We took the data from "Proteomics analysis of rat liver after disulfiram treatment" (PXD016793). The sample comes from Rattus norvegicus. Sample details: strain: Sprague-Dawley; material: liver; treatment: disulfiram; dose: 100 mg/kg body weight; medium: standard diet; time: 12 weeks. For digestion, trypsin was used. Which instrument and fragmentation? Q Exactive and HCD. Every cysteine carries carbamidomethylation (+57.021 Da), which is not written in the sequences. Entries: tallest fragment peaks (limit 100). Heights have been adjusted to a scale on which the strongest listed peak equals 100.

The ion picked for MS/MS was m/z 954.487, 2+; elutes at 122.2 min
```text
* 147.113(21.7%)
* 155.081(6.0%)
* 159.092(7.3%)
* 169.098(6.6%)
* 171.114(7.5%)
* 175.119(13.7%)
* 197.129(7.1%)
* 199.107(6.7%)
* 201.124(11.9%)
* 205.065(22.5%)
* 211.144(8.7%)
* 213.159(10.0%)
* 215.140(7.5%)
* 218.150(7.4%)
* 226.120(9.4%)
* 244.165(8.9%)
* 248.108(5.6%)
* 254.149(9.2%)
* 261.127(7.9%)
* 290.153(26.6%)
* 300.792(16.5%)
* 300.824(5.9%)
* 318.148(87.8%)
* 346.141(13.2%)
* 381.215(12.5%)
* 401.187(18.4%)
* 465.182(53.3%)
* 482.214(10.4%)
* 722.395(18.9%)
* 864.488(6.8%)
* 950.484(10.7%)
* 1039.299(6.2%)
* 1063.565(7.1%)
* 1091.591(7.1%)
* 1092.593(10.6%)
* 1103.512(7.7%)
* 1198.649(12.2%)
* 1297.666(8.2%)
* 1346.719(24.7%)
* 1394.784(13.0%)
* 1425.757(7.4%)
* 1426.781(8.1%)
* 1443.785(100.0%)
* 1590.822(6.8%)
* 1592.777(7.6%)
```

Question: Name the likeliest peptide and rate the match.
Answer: M[+15.9949]GLM[+15.9949]PPGTQVEQLLYAK
Match confidence: 0.99

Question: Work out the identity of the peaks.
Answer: 147.113 -> y1, 218.150 -> y2, 381.215 -> y3, 864.488 -> y7, 1346.719 -> y12, 1443.785 -> y13, 722.395 -> y13++, 1590.822 -> y14, 205.065 -> b2, 318.148 -> b3, 465.182 -> b4, 201.124 -> y2-NH3, 1425.757 -> y13-H2O, 254.149 -> b3-CH4SO, 401.187 -> b4-CH4SO, 290.153 -> a3, 155.081 -> PG internal, 171.114 -> GL internal, 261.127 -> LM[+15.9949] internal